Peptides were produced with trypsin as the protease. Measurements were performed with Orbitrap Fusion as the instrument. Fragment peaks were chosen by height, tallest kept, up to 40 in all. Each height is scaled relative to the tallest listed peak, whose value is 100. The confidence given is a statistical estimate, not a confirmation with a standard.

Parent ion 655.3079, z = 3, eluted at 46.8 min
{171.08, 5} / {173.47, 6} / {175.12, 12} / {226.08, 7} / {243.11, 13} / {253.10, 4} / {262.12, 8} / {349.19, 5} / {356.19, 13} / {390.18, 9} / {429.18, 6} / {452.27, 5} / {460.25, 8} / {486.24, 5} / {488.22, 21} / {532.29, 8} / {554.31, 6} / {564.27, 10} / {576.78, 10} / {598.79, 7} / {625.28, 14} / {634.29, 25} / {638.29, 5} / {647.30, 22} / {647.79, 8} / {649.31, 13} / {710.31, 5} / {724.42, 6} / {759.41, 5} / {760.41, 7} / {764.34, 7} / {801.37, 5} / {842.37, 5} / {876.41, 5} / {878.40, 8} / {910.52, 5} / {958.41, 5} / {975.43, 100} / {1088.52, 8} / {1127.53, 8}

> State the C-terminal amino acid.
Arginine, i.e. R.

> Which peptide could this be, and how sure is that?
FNQMLNQIPNDYHSSR (firm, 99%)

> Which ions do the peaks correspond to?
y1 at 175.12; int(NQ) at 243.11; b2 at 262.12; y3 at 349.19; int(LNQ) at 356.19; b3 at 390.18; y4 at 486.24; y8^2+ at 488.22; y5 at 649.31; y6 at 764.34; b7 at 876.41; y8-NH3 at 958.41; y8 at 975.43; y9 at 1088.52

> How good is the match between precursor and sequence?
The error is +0.6 ppm relative to the theoretical m/z of 655.3075.

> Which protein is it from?
Collagen alpha-1(XII) chain (COL12A1, A0A4X1UX90), residues 2925 to 2940.